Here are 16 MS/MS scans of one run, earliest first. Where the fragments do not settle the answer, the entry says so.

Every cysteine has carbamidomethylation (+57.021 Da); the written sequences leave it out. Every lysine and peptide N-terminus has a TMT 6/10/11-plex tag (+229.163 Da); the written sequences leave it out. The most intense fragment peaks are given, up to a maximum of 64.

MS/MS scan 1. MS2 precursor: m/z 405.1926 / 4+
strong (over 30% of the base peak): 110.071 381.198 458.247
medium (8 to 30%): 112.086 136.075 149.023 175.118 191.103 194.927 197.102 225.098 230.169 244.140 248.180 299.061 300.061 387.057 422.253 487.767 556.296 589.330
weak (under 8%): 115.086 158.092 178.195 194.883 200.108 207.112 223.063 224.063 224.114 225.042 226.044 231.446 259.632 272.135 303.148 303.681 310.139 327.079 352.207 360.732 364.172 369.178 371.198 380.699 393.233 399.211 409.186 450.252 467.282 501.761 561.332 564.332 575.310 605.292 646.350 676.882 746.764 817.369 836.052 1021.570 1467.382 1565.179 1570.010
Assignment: YGRPPDSHHS[Phospho]R (high, 99%)
Modified residues: phosphorylation on S10; Matched intensity: 58%; Backbone bonds with an ion: 7 of 10; Protein match: Serine/arginine-rich splicing factor 2 (SRSF2, Q01130); Residues: 92-102; Taxon: Homo sapiens; Measured neutral mass: 1616.741 Da
Annotation: 110.071 -> imm. H, 381.198 -> y3-H3PO4, 458.247 -> b6^2, 136.075 -> imm. Y, 589.330 -> b3-NH3, 230.169 -> cleaved tag, 112.086 -> imm. R-NH3, 191.103 -> y3-H3PO4^2, 225.098 -> int. SH, 244.140 -> y2-H3PO4, 175.118 -> y1, 197.102 -> int. SH-CO, 259.632 -> y4-H3PO4^2, 501.761 -> b7^2, 303.681 -> b3^2, 380.699 -> parent-H3PO4^4, 310.139 -> int. PPD, 303.148 -> y5-H3PO4^2, 450.252 -> b2, 393.233 -> b1, 158.092 -> y1-NH3, 817.369 -> y7-H3PO4, 352.207 -> b4^2, 605.292 -> y5-H3PO4

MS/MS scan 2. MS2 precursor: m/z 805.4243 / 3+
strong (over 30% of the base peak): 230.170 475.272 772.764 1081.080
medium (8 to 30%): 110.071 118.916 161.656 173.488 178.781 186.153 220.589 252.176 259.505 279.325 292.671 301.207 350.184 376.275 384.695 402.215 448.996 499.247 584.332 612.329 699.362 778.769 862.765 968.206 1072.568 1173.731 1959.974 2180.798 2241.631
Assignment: ASSHSS[Phospho]QTQGGGSVTKK (low, 55%) / ASSHSSQT[Phospho]QGGGSVTKK (very low, 15%) / ASSHSSQTQGGGS[Phospho]VTKK (very low, 15%) / ASSHSSQTQGGGSVT[Phospho]KK (very low, 10%)
Protein match: Prelamin-A/C (LMNA, P02545); Residues: 402-418; Taxon: Homo sapiens; Measured neutral mass: 2413.251 Da
Annotation, taking the likeliest candidate: 772.764 -> parent-H3PO4^3, 230.170 -> cleaved tag, 475.272 -> b3, 584.332 -> a4, 499.247 -> b8-H3PO4^2, 699.362 -> b5, 350.184 -> b5^2, 110.071 -> imm. H, 1173.731 -> y8-H2O, 384.695 -> b6-H3PO4^2, 301.207 -> b1, 376.275 -> y1, 612.329 -> b4

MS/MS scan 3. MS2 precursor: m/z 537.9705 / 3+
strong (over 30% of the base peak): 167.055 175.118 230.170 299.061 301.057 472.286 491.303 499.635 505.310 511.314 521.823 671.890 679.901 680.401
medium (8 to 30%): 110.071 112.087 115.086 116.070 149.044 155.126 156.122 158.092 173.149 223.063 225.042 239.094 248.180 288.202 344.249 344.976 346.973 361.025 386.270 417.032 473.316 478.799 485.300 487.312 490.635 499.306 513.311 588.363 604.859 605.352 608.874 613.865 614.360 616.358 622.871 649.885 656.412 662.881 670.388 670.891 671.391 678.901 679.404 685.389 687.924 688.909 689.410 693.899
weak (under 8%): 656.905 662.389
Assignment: RTEKS[Phospho]PSLR (high, 99%)
Modified residues: phosphorylation on S5; Matched intensity: 30%; Backbone bonds with an ion: 5 of 8; Protein match: Lysine-rich nucleolar protein 1 (KNOP1, Q1ED39); Residues: 92-100; Taxon: Homo sapiens; Measured neutral mass: 1610.890 Da
Annotation: 505.310 -> parent-H3PO4^3, 175.118 -> y1, 230.170 -> cleaved tag, 472.286 -> y4, 521.823 -> b5-H3PO4^2, 112.087 -> imm. R-NH3, 158.092 -> y1-NH3, 616.358 -> b3, 614.360 -> b7-H3PO4^2 isotope, 288.202 -> y2, 588.363 -> a3, 613.865 -> b7-H3PO4^2, 386.270 -> b1, 478.799 -> b4-NH3^2

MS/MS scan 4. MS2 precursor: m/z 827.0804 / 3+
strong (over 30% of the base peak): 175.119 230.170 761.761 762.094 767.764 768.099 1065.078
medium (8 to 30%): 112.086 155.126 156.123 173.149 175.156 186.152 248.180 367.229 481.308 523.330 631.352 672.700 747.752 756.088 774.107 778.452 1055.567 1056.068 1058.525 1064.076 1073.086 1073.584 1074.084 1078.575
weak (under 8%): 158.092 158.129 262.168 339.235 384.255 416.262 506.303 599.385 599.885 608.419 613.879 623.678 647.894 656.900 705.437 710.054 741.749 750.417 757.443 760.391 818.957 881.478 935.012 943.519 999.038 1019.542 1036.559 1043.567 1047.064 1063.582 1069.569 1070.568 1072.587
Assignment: HRIS[Phospho]KYSQT[Phospho]ESQQIR (medium, 65%) / HRIS[Phospho]KYS[Phospho]QTESQQIR (very low, 10%) / HRISKY[Phospho]SQT[Phospho]ESQQIR (very low, 5%) / HRISKY[Phospho]S[Phospho]QTESQQIR (very low, 5%)
Protein match: Polyamine-transporting ATPase 13A3 (ATP13A3, Q9H7F0); Residues: 124-138; Taxon: Homo sapiens; Measured neutral mass: 2478.219 Da
Annotation, taking the likeliest candidate: 230.170 -> cleaved tag, 175.119 -> y1, 631.352 -> y5, 367.229 -> b1, 523.330 -> b2, 1058.525 -> y9-H3PO4, 112.086 -> imm. R-NH3, 158.092 -> y1-NH3, 339.235 -> a1, 506.303 -> b2-NH3, 608.419 -> a3, 705.437 -> b4-H3PO4, 262.168 -> b2^2, 416.262 -> y3, 656.900 -> b7-H3PO4^2, 760.391 -> y6

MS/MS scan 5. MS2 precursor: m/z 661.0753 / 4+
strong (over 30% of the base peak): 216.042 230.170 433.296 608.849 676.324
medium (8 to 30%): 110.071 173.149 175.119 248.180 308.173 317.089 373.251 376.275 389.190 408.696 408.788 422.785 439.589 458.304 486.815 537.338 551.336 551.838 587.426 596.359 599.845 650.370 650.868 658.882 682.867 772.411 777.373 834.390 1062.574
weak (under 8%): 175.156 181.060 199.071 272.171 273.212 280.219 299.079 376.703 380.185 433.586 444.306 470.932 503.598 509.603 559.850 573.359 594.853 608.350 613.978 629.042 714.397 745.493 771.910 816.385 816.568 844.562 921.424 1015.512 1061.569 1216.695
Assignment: KTGVAGEDM[Oxidation]QDNSGTY[Phospho]GK (high, 98%)
Modified residues: oxidation on M9 and phosphorylation on Y16; Matched intensity: 65%; Backbone bonds with an ion: 13 of 17; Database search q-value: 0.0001; Protein match: Protein kinase C delta type (PRKCD, Q05655); Residues: 319-336; Taxon: Homo sapiens; Measured neutral mass: 2640.272 Da
Annotation: 608.849 -> b8^2, 433.296 -> y2, 230.170 -> cleaved tag, 676.324 -> y3, 216.042 -> imm. Y(ph), 551.838 -> b7^2 isotope, 376.275 -> y1, 458.304 -> b5^2, 551.336 -> b7^2, 486.815 -> b6^2, 422.785 -> b4^2, 408.696 -> y5-H2O^2, 373.251 -> b3^2, 834.390 -> y5, 389.190 -> y4^2, 599.845 -> b8-H2O^2, 777.373 -> y4, 587.426 -> b1, 380.185 -> y4-H2O^2, 844.562 -> b4, 1216.695 -> b8, 816.385 -> y5-H2O, 921.424 -> y6, 816.568 -> a4, 745.493 -> b3

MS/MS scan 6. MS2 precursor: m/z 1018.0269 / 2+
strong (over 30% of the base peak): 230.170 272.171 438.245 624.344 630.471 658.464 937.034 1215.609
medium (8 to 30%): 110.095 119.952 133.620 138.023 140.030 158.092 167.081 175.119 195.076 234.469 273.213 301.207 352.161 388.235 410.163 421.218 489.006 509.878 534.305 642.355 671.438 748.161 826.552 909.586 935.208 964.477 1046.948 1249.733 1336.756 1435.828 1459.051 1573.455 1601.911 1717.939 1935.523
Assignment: AKPAM[Oxidation]PQDSVPS[Phospho]PR (high, 98%)
Modified residues: oxidation on M5 and phosphorylation on S12; Matched intensity: 54%; Backbone bonds with an ion: 5 of 13; Protein match: ATP-citrate synthase (ACLY, P53396); Residues: 470-483; Taxon: Homo sapiens; Measured neutral mass: 2034.039 Da
Annotation: 272.171 -> y2, 230.170 -> cleaved tag, 624.344 -> y6-H3PO4, 658.464 -> b2, 438.245 -> y4-H3PO4, 630.471 -> a2, 1249.733 -> b8-CH4SO, 964.477 -> y9-H3PO4, 1336.756 -> b9-CH4SO, 826.552 -> b4, 175.119 -> y1, 909.586 -> b5-CH4SO, 273.213 -> a1, 301.207 -> b1, 1435.828 -> b10-CH4SO, 158.092 -> y1-NH3

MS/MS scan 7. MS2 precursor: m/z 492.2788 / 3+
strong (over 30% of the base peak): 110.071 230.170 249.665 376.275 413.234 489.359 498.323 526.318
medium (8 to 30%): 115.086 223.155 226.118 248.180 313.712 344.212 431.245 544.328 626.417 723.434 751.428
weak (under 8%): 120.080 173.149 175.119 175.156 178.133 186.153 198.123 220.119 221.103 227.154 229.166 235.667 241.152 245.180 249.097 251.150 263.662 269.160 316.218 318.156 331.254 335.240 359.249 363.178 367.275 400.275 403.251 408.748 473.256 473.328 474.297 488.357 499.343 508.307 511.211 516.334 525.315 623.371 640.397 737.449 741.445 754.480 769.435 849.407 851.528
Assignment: NS[Phospho]LPQHLK (high, 99%)
Modified residues: phosphorylation on S2; Matched intensity: 70%; Backbone bonds with an ion: 7 of 7; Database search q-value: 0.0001; Protein match: Interleukin-10 receptor subunit beta (IL10RB, Q08334); Residues: 260-267; Taxon: Homo sapiens; Measured neutral mass: 1473.815 Da
Annotation: 110.071 -> imm. H, 526.318 -> b3-H3PO4, 489.359 -> y2, 376.275 -> y1, 413.234 -> b2-H3PO4, 230.170 -> cleaved tag, 626.417 -> y3, 344.212 -> b1, 751.428 -> b5-H3PO4, 313.712 -> y3^2, 223.155 -> int. HL-CO, 226.118 -> int. PQ, 737.449 -> y4-NH3, 251.150 -> int. HL, 316.218 -> a1, 245.180 -> y2^2, 511.211 -> b2, 474.297 -> y6-NH3^2, 849.407 -> b5, 851.528 -> y5, 623.371 -> b4-H3PO4, 754.480 -> y4, 198.123 -> int. PQ-CO, 359.249 -> y1-NH3, 363.178 -> int. PQH

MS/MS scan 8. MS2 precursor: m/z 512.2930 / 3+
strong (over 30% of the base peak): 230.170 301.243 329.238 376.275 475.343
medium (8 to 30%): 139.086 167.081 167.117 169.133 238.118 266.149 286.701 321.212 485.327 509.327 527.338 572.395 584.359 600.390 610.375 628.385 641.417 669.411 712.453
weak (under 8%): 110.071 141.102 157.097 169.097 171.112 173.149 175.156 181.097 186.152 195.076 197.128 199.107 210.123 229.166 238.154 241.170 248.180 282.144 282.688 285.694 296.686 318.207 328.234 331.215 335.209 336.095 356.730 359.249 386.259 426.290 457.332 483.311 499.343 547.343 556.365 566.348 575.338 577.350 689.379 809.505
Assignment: VPTTPAS[Phospho]PVK (high, 99%)
Modified residues: phosphorylation on S7; Matched intensity: 76%; Backbone bonds with an ion: 7 of 9; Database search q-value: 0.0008; Protein match: Protein Jade-1 (JADE1, Q6IE81); Residues: 737-746; Taxon: Homo sapiens; Measured neutral mass: 1533.857 Da
Annotation: 329.238 -> b1, 376.275 -> y1, 230.170 -> cleaved tag, 475.343 -> y2, 301.243 -> a1, 628.385 -> b4, 527.338 -> b3, 572.395 -> y3, 712.453 -> y5-H3PO4, 509.327 -> b3-H2O, 321.212 -> y4-H3PO4^2, 286.701 -> y3^2, 641.417 -> y4-H3PO4, 169.133 -> int. PV-CO, 610.375 -> b4-H2O, 600.390 -> a4, 141.102 -> int. PA-CO, 499.343 -> a3, 809.505 -> y6-H3PO4, 356.730 -> y5-H3PO4^2, 169.097 -> int. PA, 181.097 -> int. PT-H2O, 426.290 -> b2, 199.107 -> int. PT, 336.095 -> int. PAS[Phospho], 197.128 -> int. PV, 171.112 -> int. PT-CO, 359.249 -> y1-NH3, 457.332 -> y2-H2O

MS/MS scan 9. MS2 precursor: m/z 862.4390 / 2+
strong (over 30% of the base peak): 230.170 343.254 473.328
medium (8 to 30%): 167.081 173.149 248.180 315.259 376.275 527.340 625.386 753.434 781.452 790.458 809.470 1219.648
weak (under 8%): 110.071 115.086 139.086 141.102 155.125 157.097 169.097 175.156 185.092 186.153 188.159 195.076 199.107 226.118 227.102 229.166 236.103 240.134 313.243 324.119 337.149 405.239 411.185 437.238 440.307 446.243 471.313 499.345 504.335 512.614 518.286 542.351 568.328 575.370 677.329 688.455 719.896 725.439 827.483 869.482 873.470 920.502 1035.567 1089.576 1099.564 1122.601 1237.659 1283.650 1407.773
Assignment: LPSPEPSM[Oxidation]S[Phospho]PK (fairly high, 90%) / LPSPEPS[Phospho]M[Oxidation]SPK (very low, 10%)
Modified residues: oxidation on M8 and phosphorylation on S9; Matched intensity: 54%; Backbone bonds with an ion: 6 of 10; Protein match: Centriolar coiled-coil protein of 110 kDa (CCP110, O43303); Residues: 364-374; Taxon: Homo sapiens; Measured neutral mass: 1722.863 Da
Annotation, taking the likeliest candidate: 230.170 -> cleaved tag, 473.328 -> y2, 343.254 -> b1, 315.259 -> a1, 376.275 -> y1, 753.434 -> b5, 527.340 -> b3, 411.185 -> int. PSPE, 542.351 -> y3-H3PO4, 873.470 -> y6-H3PO4, 499.345 -> a3, 725.439 -> a5, 437.238 -> y6-H3PO4^2, 1099.564 -> y8-H3PO4, 1283.650 -> y10-H3PO4, 440.307 -> b2

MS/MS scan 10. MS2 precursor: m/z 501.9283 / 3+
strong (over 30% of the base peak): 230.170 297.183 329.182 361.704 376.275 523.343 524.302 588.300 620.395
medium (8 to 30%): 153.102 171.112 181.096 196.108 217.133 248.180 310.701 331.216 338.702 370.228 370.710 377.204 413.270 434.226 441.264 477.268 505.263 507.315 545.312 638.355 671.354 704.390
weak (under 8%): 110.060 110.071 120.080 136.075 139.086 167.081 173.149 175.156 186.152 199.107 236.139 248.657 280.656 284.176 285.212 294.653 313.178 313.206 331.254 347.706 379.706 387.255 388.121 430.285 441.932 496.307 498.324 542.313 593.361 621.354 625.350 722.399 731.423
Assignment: M[Oxidation]GAT[Phospho]PTPFK (high, 98%)
Modified residues: oxidation on M1 and phosphorylation on T4; Matched intensity: 44%; Backbone bonds with an ion: 6 of 8; Protein match: Tight junction protein 2 (TJP2, Q9UDY2); Residues: 452-460; Taxon: Homo sapiens; Measured neutral mass: 1502.763 Da
Annotation: 376.275 -> y1, 523.343 -> y2, 620.395 -> y3, 230.170 -> cleaved tag, 588.300 -> b4-H3PO4, 441.264 -> b3-CH4SO, 434.226 -> b2, 505.263 -> b3, 370.228 -> b2-CH4SO, 310.701 -> y3^2, 477.268 -> a3, 377.204 -> b1, 120.080 -> imm. F

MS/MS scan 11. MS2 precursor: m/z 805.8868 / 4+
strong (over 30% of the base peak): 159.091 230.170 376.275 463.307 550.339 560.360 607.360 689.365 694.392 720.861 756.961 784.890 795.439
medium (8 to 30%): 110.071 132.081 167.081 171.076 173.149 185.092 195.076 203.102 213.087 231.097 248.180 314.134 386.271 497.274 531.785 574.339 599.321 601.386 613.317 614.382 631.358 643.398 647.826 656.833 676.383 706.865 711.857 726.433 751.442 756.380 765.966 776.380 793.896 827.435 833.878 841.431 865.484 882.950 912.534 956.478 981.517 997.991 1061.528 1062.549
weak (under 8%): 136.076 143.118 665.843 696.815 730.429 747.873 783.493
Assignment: RVEHNQS[Phospho]YSQAGITETEWTSGSSK (high, 98%)
Modified residues: phosphorylation on S7; Matched intensity: 66%; Backbone bonds with an ion: 13 of 23; Protein match: Lamina-associated polypeptide 2, isoforms beta/gamma (TMPO, P42167); Residues: 216-239; Taxon: Homo sapiens; Measured neutral mass: 3219.518 Da
Annotation: 159.091 -> imm. W, 230.170 -> cleaved tag, 694.392 -> y5, 784.890 -> b12-H3PO4^2, 607.360 -> y4, 376.275 -> y1, 463.307 -> y2, 795.439 -> y6, 550.339 -> y3, 720.861 -> b10-H3PO4^2, 613.317 -> b8-H3PO4^2, 531.785 -> b7-H3PO4^2, 756.380 -> b11-H3PO4^2, 231.097 -> int. TE, 213.087 -> int. TE-H2O, 656.833 -> b9-H3PO4^2, 497.274 -> b6^2, 614.382 -> b3, 841.431 -> b13-H3PO4^2, 833.878 -> b12^2, 203.102 -> int. TE-CO, 981.517 -> y7, 956.478 -> b15-H3PO4^2, 386.271 -> b1, 751.442 -> b4, 865.484 -> b5, 676.383 -> y5-H2O, 110.071 -> imm. H, 696.815 -> b9-H2O^2, 136.076 -> imm. Y

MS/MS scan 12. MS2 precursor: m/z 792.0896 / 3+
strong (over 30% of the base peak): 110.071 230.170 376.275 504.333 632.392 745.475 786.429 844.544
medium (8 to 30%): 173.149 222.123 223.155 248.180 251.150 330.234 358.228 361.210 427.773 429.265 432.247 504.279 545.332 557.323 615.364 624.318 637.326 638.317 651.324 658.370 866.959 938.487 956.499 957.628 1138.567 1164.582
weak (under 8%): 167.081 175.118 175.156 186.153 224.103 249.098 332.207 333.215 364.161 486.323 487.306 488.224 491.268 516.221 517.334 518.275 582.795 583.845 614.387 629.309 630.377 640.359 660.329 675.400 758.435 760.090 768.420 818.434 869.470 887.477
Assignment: QAQTQTS[Phospho]PEHLVLQQK (high, 98%)
Modified residues: phosphorylation on S7; Matched intensity: 67%; Backbone bonds with an ion: 12 of 15; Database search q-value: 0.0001; Protein match: Cip1-interacting zinc finger protein (CIZ1, Q9ULV3); Residues: 344-359; Taxon: Homo sapiens; Measured neutral mass: 2373.247 Da
Annotation: 110.071 -> imm. H, 230.170 -> cleaved tag, 745.475 -> y4, 376.275 -> y1, 786.429 -> b5, 844.544 -> y5, 504.333 -> y2, 632.392 -> y3, 557.323 -> b3, 358.228 -> b1, 658.370 -> b4, 429.265 -> b2, 957.628 -> y6, 615.364 -> y3-NH3, 956.499 -> b7-H3PO4, 223.155 -> int. HL-CO, 251.150 -> int. HL, 330.234 -> a1, 487.306 -> y2-NH3, 364.161 -> int. PEH, 887.477 -> b6, 758.435 -> a5, 869.470 -> b6-H2O, 486.323 -> y2-H2O, 660.329 -> b10-H3PO4^2, 640.359 -> b4-H2O, 768.420 -> b5-H2O, 630.377 -> a4

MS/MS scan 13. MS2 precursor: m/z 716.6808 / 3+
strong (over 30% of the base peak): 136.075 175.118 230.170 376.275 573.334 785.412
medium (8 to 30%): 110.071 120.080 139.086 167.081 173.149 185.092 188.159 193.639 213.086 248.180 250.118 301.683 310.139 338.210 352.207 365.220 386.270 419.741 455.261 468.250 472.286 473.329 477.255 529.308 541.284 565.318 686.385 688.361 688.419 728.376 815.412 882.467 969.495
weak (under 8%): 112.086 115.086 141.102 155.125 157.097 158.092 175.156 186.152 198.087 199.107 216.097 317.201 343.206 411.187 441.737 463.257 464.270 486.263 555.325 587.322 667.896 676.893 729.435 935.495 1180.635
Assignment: RFS[Phospho]TYSQSPPDTPSLR (fairly high, 95%)
Modified residues: phosphorylation on S3; Matched intensity: 53%; Backbone bonds with an ion: 8 of 15; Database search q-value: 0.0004; Protein match: Rho family-interacting cell polarization regulator 1 (RIPOR1, Q6ZS17); Residues: 344-359; Taxon: Homo sapiens; Measured neutral mass: 2147.021 Da
Annotation: 230.170 -> cleaved tag, 573.334 -> y5, 175.118 -> y1, 785.412 -> y7, 136.075 -> imm. Y, 882.467 -> y8, 472.286 -> y4, 301.683 -> b3-H3PO4^2, 120.080 -> imm. F, 688.361 -> y6, 310.139 -> int. PPD, 193.639 -> b1^2, 455.261 -> y4-NH3, 352.207 -> b4-H3PO4^2, 477.255 -> b6-H3PO4^2, 541.284 -> b7-H3PO4^2, 386.270 -> b1, 969.495 -> y9, 411.187 -> int. PPDT, 555.325 -> y5-H2O, 158.092 -> y1-NH3, 441.737 -> y8^2, 112.086 -> imm. R-NH3

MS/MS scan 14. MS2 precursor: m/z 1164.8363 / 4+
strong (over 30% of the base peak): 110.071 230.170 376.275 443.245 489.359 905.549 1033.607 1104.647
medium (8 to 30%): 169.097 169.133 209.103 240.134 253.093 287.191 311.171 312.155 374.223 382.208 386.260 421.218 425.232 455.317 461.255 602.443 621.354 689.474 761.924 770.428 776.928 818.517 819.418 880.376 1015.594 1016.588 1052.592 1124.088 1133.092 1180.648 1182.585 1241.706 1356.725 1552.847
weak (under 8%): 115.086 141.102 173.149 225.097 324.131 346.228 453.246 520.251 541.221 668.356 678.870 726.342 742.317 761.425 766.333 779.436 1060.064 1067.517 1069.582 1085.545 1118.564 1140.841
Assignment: GSS[Phospho]PQNTTTPKPSVEGQQPAAAAACEPVDHAQSESILK (high, 98%)
Modified residues: phosphorylation on S3; Matched intensity: 83%; Backbone bonds with an ion: 17 of 37; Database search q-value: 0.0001; Protein match: Inverted formin-2 (INF2, Q27J81); Residues: 370-407; Taxon: Homo sapiens; Measured neutral mass: 4655.316 Da
Annotation: 443.245 -> b3-H3PO4, 230.170 -> cleaved tag, 376.275 -> y1, 489.359 -> y2, 905.549 -> y6, 1104.647 -> y8, 110.071 -> imm. H, 1033.607 -> y7, 689.474 -> y4, 240.134 -> int. PAA, 1241.706 -> y9, 311.171 -> int. PAAA, 818.517 -> y5, 776.928 -> y12^2, 819.418 -> b11^2, 287.191 -> b1, 169.097 -> int. PA, 1016.588 -> y7-NH3, 602.443 -> y3, 374.223 -> b2, 1552.847 -> y12, 253.093 -> int. DH, 770.428 -> b11-H3PO4^2, 312.155 -> int. PVD, 209.103 -> int. HA, 382.208 -> int. PAAAA, 1015.594 -> y7-H2O, 1133.092 -> b18-H3PO4^2, 1182.585 -> b10-H3PO4, 621.354 -> y9^2, 455.317 -> int. PK, 880.376 -> b6, 1356.725 -> y10, 346.228 -> a2, 225.097 -> int. DH-CO, 520.251 -> int. PVDHA, 324.131 -> int. DHA, 453.246 -> int. PAAAAA, 668.356 -> b5-H3PO4, 1085.545 -> b9-H3PO4, 766.333 -> b5, 141.102 -> int. PA-CO, 678.870 -> y10^2, 541.221 -> b3

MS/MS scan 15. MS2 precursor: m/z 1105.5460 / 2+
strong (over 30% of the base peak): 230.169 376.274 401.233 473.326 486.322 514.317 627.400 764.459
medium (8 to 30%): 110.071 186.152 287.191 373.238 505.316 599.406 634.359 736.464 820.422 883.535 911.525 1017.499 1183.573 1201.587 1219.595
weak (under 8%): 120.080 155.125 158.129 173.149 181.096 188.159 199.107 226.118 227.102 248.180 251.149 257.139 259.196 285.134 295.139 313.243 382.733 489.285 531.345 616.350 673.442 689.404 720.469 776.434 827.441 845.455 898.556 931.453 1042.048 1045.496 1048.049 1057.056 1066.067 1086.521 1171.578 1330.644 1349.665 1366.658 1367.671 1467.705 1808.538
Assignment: GNLLHFPSS[Phospho]QGEEEK (medium, 75%) / GNLLHFPS[Phospho]SQGEEEK (very low, 20%)
Protein match: TP53-binding protein 1 (TP53BP1, Q12888); Residues: 1060-1074; Taxon: Homo sapiens; Measured neutral mass: 2209.077 Da
Annotation, taking the likeliest candidate: 230.169 -> cleaved tag, 514.317 -> b3, 627.400 -> b4, 764.459 -> b5, 401.233 -> b2, 486.322 -> a3, 376.274 -> y1, 736.464 -> a5, 1017.499 -> y7-H3PO4, 599.406 -> a4, 911.525 -> b6, 110.071 -> imm. H, 373.238 -> a2, 505.316 -> y2, 634.359 -> y3, 883.535 -> a6, 820.422 -> y5, 1201.587 -> y9-H3PO4, 287.191 -> b1, 257.139 -> int. HF-CO, 285.134 -> int. HF, 931.453 -> y6-NH3, 616.350 -> y3-H2O, 120.080 -> imm. F, 251.149 -> int. LH, 259.196 -> a1

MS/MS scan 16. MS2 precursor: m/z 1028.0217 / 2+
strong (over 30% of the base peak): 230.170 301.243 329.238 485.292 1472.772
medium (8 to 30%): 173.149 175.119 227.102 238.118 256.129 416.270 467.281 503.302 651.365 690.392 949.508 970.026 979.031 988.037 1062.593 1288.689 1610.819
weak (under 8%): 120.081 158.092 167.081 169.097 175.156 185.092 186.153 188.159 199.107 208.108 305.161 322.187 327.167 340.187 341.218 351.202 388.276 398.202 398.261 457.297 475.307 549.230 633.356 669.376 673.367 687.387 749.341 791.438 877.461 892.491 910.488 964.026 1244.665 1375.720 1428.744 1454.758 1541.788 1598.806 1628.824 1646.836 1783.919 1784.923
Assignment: VSS[Phospho]PSPELGTTPASIFR (high, 98%)
Modified residues: phosphorylation on S3; Matched intensity: 72%; Backbone bonds with an ion: 12 of 16; Protein match: GAS2-like protein 1 (GAS2L1, Q99501); Residues: 488-504; Taxon: Homo sapiens; Measured neutral mass: 2054.029 Da
Annotation: 230.170 -> cleaved tag, 485.292 -> b3-H3PO4, 329.238 -> b1, 301.243 -> a1, 1472.772 -> y14, 1288.689 -> y12, 175.119 -> y1, 416.270 -> b2, 690.392 -> y6, 949.508 -> y9, 1062.593 -> y10, 256.129 -> int. PAS, 238.118 -> int. PAS-H2O, 227.102 -> int. PE, 979.031 -> parent-H3PO4^2, 305.161 -> y2-NH3, 1454.758 -> y14-H2O, 388.276 -> a2, 1375.720 -> y13, 791.438 -> y7, 673.367 -> y6-NH3, 749.341 -> b5-H2O, 669.376 -> b5-H3PO4, 322.187 -> y2, 185.092 -> int. PS, 398.261 -> b2-H2O, 199.107 -> int. TP, 120.081 -> imm. F, 169.097 -> int. PA, 158.092 -> y1-NH3, 167.081 -> int. PS-H2O, 1628.824 -> y16-H3PO4, 340.187 -> int. PEL, 1541.788 -> y15-H3PO4, 892.491 -> y8

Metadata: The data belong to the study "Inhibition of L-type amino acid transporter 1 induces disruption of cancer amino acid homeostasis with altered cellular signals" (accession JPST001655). The biological source of the sample is Homo sapiens. Recorded for this sample: material: biliary tract cancer cells; strain: KKU-100; time: 15 min; extract: Fe(III)-IMAC phosphopeptide enrichment. Proteolytic enzyme: trypsin. Instrument: Q Exactive.